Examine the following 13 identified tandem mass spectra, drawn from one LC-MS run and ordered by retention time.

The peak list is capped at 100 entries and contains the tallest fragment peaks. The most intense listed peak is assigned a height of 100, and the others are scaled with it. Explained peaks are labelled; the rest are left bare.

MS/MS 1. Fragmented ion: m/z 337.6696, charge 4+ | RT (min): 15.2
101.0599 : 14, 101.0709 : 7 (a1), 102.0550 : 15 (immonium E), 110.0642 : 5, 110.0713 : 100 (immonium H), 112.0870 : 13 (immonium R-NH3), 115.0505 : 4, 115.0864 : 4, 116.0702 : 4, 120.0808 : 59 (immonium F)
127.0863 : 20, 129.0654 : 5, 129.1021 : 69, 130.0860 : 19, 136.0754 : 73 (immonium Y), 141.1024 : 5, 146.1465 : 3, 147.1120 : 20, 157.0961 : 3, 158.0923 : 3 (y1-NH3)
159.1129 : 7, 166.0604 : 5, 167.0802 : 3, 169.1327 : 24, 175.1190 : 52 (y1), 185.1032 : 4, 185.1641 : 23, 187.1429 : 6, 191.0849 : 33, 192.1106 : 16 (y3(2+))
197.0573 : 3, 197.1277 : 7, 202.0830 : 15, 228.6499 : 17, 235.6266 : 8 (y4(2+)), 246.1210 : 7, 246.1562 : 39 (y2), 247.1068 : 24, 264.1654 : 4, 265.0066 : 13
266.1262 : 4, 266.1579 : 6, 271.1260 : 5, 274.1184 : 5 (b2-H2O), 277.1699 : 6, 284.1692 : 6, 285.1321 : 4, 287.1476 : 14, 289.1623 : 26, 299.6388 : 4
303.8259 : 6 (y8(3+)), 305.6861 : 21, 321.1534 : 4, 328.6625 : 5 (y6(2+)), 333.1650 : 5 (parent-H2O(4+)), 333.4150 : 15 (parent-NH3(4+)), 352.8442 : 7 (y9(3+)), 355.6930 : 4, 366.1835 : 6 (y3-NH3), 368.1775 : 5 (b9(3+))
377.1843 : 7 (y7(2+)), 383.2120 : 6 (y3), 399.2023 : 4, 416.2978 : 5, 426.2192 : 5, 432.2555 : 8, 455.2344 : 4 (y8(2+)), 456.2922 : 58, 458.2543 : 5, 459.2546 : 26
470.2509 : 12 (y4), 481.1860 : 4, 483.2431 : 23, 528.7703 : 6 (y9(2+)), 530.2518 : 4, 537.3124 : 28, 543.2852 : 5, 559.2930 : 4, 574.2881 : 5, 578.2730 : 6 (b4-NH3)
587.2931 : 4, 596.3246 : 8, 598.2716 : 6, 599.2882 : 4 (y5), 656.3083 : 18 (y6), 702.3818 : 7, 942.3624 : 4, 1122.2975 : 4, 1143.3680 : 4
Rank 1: QYFRPGESHAR
Match confidence: 99%
Modified residues: none
Chemical formula: C59H86N20O17
Calculated mass: 1346.6480 Da

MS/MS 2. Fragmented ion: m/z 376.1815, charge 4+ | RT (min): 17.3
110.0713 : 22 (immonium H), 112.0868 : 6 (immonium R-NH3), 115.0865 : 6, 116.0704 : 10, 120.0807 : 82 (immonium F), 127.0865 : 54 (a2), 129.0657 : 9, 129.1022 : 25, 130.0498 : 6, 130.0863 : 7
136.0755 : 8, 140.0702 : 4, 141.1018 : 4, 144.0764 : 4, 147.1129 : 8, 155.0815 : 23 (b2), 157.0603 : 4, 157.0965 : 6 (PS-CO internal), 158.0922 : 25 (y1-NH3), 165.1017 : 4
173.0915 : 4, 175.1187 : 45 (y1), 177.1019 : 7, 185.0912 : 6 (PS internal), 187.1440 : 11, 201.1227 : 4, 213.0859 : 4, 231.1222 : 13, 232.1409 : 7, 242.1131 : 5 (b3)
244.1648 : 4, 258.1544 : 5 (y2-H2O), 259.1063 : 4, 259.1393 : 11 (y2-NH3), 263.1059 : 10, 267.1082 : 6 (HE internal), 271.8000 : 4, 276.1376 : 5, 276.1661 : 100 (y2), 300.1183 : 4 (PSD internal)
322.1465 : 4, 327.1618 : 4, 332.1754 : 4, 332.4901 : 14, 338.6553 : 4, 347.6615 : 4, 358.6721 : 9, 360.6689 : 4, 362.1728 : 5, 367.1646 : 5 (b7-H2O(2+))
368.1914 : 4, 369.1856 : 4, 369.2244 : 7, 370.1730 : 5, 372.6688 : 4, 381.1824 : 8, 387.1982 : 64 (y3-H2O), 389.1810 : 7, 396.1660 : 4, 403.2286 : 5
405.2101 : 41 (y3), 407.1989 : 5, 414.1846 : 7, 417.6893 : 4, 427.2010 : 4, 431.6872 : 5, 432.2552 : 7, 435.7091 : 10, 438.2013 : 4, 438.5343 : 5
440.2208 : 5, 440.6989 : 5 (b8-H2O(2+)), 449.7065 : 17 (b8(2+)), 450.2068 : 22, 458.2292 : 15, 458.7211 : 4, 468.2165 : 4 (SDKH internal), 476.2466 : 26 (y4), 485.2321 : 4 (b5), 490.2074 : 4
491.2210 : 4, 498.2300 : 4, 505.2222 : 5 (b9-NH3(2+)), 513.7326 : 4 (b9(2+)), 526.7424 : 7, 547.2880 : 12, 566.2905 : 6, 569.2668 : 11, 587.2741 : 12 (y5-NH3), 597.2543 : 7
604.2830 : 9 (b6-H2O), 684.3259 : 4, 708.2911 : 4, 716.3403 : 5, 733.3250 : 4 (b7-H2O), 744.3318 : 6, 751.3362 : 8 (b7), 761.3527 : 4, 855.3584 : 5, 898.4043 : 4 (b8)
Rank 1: GPSDKHEFQAETR
Match confidence: 99%
Modified residues: none
Chemical formula: C63H96N20O23
Calculated mass: 1500.6957 Da

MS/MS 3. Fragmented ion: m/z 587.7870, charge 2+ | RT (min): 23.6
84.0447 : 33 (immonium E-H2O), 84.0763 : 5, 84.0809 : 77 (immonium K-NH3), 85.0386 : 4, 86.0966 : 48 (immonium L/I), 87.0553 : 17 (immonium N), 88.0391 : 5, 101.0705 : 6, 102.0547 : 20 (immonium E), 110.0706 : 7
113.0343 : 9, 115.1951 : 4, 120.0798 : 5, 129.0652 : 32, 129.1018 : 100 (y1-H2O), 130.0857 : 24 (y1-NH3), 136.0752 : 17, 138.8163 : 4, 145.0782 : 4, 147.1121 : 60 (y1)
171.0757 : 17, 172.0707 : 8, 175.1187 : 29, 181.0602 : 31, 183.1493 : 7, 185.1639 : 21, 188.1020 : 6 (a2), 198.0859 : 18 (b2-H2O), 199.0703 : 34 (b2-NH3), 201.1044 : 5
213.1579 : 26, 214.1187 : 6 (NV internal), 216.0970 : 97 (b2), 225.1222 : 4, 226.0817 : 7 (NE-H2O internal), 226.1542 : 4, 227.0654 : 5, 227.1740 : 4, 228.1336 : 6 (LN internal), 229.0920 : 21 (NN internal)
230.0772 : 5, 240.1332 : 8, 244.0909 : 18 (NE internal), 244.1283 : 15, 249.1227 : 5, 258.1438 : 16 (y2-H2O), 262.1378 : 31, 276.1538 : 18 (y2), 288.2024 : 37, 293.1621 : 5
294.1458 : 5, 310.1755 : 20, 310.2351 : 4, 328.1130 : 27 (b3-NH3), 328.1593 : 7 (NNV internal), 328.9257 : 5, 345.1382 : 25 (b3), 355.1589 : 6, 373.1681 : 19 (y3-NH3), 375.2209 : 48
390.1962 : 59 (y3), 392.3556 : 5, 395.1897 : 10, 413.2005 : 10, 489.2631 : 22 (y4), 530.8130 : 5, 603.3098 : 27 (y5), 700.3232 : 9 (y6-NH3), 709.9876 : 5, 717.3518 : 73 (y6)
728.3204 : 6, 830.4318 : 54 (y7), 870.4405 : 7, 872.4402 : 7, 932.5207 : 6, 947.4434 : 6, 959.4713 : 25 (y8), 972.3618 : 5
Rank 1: TNELNNVNEK
Match confidence: 99%
Modified residues: none
Chemical formula: C47H79N15O20
Calculated mass: 1173.5626 Da

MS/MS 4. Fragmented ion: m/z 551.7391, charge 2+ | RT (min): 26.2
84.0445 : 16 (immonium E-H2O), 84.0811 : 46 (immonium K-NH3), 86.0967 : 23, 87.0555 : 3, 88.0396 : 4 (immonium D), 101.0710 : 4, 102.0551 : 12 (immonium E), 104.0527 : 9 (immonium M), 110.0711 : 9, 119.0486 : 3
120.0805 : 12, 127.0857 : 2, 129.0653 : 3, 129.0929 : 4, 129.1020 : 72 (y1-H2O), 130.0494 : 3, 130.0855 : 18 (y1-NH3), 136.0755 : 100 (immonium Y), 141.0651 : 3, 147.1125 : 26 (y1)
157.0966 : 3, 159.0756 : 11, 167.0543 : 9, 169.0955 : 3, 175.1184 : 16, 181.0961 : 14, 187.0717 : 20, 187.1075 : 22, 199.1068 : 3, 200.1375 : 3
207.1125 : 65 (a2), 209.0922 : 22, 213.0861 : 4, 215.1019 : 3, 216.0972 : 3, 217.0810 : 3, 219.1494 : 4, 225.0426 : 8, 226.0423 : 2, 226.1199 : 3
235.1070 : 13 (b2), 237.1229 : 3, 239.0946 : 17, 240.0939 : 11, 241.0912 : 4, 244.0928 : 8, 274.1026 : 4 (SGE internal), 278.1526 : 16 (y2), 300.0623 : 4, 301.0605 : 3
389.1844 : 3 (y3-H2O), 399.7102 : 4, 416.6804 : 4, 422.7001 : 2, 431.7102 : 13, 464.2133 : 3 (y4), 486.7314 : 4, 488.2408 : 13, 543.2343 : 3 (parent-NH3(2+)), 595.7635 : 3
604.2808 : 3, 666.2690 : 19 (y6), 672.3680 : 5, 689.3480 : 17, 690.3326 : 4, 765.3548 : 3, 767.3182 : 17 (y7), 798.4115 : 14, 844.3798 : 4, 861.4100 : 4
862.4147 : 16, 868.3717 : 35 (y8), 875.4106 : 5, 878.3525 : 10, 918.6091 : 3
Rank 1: AYTTDSGEMK
Match confidence: 99%
Modified residues: none
Chemical formula: C45H71N11O19S
Calculated mass: 1101.4648 Da

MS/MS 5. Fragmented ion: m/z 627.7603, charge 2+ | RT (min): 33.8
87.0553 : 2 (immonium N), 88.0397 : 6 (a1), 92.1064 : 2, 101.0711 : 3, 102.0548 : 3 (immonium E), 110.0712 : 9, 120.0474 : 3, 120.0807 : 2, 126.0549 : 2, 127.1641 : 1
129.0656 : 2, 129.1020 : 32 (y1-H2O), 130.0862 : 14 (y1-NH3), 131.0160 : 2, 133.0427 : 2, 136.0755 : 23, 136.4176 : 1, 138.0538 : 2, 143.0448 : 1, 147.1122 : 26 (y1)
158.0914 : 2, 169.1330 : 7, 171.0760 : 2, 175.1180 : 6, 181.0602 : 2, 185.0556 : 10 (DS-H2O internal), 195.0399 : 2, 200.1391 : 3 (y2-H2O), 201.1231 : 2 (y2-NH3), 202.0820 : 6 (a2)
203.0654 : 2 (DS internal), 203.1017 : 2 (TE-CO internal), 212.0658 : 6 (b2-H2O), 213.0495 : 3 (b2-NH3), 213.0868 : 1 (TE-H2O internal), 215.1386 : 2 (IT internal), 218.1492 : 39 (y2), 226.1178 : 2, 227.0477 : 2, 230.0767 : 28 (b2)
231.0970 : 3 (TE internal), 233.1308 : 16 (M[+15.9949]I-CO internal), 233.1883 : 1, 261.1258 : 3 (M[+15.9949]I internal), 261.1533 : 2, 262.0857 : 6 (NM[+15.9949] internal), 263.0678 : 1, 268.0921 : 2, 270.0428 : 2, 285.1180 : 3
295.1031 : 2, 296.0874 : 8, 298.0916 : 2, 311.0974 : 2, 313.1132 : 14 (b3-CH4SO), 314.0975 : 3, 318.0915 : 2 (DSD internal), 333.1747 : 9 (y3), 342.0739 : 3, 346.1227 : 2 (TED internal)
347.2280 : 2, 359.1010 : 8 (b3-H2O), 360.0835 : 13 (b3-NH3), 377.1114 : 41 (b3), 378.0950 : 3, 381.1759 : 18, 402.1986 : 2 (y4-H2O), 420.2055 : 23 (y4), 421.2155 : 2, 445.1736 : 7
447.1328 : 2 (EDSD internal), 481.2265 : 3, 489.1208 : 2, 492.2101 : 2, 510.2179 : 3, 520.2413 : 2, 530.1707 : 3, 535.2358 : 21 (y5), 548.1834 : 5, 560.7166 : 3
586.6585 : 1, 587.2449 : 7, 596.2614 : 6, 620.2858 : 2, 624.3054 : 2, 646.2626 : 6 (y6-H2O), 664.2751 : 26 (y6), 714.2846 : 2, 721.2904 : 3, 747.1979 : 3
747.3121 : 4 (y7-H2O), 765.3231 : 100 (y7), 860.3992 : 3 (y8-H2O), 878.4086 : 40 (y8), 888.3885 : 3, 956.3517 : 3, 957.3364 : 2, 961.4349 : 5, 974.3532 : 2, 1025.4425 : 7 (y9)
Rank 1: DNM[+15.9949]ITEDSDAK
Match confidence: 99%
Modified residues: oxidation on M3
Chemical formula: C48H79N13O24S
Calculated mass: 1253.5082 Da

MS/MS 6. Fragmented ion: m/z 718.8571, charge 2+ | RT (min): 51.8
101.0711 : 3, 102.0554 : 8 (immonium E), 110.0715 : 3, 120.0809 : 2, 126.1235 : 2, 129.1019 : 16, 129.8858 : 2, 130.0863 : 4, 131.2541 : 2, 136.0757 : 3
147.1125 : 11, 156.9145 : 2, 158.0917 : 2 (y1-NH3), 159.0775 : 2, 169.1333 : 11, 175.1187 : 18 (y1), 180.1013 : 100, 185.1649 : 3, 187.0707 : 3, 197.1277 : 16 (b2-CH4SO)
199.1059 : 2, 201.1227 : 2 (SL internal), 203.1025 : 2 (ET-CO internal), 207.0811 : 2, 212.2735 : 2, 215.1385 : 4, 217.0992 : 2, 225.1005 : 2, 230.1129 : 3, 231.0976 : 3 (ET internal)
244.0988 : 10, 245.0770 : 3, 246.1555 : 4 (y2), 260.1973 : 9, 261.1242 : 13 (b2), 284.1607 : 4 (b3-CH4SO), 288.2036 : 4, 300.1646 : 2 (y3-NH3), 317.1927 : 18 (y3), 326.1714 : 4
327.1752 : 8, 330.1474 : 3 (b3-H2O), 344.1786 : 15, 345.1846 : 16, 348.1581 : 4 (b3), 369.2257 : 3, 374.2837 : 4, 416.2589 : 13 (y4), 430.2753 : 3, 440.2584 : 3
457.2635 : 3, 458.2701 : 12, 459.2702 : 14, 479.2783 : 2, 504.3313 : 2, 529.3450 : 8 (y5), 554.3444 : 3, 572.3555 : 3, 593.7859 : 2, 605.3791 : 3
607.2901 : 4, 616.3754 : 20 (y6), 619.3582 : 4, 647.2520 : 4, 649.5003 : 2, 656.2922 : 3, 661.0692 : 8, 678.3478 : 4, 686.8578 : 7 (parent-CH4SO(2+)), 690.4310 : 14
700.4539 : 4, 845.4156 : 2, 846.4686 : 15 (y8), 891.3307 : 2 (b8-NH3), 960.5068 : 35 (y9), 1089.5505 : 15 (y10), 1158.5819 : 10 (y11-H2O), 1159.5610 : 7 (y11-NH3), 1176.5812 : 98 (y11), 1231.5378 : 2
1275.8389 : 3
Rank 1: LM[+15.9949]SENETSLVAAR
Match confidence: 99%
Modified residues: oxidation on M2
Chemical formula: C58H101N17O23S
Calculated mass: 1435.6977 Da

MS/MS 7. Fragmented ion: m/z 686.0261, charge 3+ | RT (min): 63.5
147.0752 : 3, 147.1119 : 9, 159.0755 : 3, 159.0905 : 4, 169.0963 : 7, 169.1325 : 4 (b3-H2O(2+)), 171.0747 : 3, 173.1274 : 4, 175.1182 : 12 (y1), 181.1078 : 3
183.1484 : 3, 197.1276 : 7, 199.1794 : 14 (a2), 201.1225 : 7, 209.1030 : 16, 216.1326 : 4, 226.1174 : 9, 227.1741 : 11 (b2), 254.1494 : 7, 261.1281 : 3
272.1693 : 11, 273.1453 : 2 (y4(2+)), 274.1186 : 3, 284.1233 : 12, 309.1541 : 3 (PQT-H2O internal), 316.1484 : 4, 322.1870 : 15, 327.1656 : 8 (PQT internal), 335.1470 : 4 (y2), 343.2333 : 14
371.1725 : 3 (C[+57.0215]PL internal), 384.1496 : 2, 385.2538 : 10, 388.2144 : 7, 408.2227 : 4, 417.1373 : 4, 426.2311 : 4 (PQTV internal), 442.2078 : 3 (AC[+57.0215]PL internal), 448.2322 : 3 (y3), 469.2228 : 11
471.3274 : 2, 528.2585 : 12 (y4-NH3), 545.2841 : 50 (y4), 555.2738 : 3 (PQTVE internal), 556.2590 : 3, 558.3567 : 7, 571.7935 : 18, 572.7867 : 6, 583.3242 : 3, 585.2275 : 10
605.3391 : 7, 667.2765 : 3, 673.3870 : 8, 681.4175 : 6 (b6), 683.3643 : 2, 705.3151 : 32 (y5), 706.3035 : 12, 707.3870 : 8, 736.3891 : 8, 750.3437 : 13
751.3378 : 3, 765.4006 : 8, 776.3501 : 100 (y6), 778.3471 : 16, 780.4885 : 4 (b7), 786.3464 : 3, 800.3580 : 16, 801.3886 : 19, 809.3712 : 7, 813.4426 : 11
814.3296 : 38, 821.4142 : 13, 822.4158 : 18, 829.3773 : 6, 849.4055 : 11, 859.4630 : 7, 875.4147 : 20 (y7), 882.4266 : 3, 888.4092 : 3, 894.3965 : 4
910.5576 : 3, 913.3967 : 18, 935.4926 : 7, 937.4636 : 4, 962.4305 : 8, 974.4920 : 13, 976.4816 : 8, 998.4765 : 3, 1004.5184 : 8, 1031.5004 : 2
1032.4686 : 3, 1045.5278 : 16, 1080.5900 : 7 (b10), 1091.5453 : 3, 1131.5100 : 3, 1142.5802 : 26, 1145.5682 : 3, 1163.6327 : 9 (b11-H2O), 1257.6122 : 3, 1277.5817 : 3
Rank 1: LLKPQTVEGNTVAC[+57.0215]PLC[+57.0215]R
Match confidence: 99%
Modified residues: carbamidomethylation on C14 and carbamidomethylation on C17
Chemical formula: C87H150N26O27S2
Calculated mass: 2055.0605 Da

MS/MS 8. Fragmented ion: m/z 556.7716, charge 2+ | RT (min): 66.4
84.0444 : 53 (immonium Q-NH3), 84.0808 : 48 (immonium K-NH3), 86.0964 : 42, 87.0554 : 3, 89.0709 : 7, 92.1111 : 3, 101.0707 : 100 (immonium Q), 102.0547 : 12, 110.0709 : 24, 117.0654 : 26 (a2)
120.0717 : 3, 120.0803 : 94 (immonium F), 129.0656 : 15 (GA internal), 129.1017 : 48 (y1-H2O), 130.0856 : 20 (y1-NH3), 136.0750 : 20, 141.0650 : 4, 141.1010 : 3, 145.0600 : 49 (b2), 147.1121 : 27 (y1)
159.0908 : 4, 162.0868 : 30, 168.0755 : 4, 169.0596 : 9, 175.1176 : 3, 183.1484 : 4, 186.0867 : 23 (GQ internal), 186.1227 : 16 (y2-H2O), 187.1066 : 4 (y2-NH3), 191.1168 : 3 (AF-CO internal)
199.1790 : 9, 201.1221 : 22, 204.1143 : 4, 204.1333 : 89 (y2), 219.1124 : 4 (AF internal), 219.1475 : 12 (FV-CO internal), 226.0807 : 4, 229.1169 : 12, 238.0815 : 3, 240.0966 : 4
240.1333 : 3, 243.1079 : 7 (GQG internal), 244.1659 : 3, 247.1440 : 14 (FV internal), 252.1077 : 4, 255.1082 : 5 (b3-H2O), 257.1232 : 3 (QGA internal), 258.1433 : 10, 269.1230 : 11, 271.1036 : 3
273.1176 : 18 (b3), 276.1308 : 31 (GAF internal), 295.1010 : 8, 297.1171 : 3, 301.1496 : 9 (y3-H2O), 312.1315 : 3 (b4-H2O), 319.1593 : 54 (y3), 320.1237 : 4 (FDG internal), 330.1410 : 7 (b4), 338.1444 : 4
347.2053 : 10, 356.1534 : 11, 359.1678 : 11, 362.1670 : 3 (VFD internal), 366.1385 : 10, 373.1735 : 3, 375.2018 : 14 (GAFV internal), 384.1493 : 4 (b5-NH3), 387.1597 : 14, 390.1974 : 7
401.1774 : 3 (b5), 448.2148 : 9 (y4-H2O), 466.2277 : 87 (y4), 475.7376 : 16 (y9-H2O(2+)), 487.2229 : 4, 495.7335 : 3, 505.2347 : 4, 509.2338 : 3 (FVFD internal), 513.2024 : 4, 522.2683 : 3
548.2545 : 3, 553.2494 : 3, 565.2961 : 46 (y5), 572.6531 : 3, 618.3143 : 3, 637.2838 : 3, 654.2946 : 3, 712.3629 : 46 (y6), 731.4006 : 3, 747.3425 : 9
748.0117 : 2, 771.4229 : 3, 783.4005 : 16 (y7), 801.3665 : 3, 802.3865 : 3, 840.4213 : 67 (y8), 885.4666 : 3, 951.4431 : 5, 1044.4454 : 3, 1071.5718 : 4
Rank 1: SGQGAFVFDGK
Match confidence: 99%
Modified residues: none
Chemical formula: C50H73N13O16
Calculated mass: 1111.5298 Da

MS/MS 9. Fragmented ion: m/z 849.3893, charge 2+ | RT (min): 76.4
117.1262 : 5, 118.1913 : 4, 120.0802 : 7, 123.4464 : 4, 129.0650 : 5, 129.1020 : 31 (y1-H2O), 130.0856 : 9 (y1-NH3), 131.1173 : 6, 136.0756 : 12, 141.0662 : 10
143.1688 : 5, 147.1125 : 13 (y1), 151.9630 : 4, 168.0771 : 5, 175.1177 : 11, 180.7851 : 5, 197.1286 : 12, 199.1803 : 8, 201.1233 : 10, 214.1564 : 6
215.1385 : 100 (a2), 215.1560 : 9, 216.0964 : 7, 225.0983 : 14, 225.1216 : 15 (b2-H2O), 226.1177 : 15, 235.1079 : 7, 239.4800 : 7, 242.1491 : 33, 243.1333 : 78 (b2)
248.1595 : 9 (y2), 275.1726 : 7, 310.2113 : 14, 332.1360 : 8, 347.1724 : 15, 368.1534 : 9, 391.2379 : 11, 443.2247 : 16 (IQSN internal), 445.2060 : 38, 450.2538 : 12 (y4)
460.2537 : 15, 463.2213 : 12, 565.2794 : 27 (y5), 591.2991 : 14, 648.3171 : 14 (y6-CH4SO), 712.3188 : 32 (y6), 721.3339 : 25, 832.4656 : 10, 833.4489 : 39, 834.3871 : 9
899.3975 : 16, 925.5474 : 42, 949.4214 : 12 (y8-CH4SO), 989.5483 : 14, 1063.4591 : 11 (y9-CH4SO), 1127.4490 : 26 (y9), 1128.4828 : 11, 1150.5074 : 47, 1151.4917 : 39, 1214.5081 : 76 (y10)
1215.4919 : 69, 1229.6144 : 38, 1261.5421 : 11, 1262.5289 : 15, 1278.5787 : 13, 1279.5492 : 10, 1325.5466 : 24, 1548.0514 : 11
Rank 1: ELIQSNDWM[+15.9949]DTTTK
Match confidence: 99%
Modified residues: oxidation on M9
Chemical formula: C71H112N18O28S
Calculated mass: 1696.7614 Da

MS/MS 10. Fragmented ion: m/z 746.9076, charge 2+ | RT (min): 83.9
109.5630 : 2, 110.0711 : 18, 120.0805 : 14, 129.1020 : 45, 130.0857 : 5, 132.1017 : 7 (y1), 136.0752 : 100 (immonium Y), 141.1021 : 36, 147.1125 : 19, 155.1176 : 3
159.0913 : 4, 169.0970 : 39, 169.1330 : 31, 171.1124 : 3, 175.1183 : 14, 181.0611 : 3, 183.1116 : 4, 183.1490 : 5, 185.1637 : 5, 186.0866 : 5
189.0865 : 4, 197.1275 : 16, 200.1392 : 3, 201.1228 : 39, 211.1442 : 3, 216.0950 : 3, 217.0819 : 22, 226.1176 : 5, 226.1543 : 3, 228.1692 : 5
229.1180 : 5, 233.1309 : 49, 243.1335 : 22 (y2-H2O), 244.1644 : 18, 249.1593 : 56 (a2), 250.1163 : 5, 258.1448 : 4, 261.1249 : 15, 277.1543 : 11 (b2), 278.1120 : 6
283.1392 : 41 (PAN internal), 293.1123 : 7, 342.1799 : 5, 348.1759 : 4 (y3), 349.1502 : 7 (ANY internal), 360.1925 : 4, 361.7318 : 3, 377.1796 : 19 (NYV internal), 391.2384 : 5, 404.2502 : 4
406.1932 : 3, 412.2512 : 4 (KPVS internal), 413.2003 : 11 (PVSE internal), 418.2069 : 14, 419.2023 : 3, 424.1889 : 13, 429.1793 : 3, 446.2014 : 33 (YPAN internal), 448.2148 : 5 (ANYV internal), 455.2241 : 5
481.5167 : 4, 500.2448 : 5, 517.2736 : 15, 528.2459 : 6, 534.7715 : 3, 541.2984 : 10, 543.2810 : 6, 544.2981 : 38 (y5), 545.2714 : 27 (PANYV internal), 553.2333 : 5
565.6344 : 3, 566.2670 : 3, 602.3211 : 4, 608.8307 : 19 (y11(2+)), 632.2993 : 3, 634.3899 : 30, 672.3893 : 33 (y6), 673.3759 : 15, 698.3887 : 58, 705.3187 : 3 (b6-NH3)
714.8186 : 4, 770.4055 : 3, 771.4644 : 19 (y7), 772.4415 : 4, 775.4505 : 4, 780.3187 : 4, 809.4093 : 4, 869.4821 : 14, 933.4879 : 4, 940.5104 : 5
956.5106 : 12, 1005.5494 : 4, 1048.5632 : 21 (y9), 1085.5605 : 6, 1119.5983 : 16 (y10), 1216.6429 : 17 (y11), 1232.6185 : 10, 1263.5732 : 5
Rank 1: LYPANYVKPVSEL
Match confidence: 99%
Modified residues: none
Chemical formula: C71H109N15O20
Calculated mass: 1491.7973 Da

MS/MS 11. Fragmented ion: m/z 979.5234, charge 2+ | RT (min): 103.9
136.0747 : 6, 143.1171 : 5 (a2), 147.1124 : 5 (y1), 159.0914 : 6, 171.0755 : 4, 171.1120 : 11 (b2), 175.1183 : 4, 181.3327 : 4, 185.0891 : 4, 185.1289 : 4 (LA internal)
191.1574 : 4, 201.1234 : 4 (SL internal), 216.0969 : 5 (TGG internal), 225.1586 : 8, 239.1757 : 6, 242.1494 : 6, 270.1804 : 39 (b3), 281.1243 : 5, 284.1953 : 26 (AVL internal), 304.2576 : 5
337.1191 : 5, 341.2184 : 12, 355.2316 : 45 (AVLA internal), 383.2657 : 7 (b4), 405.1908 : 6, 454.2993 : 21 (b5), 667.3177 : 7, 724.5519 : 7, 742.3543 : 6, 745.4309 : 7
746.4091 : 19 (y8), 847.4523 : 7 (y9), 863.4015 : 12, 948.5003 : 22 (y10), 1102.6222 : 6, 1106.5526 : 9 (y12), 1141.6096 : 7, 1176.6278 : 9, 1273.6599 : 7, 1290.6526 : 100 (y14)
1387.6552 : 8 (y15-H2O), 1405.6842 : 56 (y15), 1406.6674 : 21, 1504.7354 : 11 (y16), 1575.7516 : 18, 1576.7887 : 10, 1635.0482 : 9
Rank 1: VAVLAVDPSSATTGGSLLGDK
Match confidence: 99%
Modified residues: none
Chemical formula: C84H144N22O31
Calculated mass: 1957.0368 Da

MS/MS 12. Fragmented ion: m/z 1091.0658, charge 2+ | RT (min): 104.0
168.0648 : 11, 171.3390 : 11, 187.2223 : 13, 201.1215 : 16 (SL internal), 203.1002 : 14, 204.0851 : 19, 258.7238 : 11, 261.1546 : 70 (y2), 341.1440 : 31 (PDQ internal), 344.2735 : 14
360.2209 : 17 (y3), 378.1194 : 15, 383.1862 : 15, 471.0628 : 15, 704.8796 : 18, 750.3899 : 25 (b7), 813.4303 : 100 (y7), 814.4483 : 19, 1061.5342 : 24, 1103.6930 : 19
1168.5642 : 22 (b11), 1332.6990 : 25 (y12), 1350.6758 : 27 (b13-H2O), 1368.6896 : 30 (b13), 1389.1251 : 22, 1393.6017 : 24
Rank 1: TLNLNGHVGFDSLPDQLVNK
Match confidence: 90%
Modified residues: none
Chemical formula: C96H153N27O31
Calculated mass: 2180.1226 Da

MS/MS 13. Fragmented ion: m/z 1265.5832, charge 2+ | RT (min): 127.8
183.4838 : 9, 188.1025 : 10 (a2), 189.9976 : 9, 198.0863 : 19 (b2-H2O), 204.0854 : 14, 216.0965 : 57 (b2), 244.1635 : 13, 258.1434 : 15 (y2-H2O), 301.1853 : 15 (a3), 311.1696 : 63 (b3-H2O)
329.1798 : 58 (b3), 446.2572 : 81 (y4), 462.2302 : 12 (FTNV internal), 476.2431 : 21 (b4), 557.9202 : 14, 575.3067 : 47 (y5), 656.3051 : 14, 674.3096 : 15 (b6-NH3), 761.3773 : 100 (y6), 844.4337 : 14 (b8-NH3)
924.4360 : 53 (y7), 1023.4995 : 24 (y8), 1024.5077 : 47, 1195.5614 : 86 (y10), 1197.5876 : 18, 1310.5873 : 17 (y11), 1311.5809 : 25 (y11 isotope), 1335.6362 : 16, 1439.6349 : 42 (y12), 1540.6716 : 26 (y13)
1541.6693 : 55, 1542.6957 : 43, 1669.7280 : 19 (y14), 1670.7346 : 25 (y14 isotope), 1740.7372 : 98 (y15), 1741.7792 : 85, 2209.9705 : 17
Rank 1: NTIFTNVAETEDGDVYWEGLEK
Match confidence: 99%
Modified residues: none
Chemical formula: C112H164N26O41
Calculated mass: 2529.1547 Da

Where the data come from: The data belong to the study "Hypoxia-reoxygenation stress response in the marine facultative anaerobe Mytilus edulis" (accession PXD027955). The specimen is from Mytilus edulis. Sample details: material: digestive gland mitochondria; extract: phosphoprotein enrichment; treatment: normoxic control. Proteins were digested with trypsin. MS/MS acquired on Q Exactive.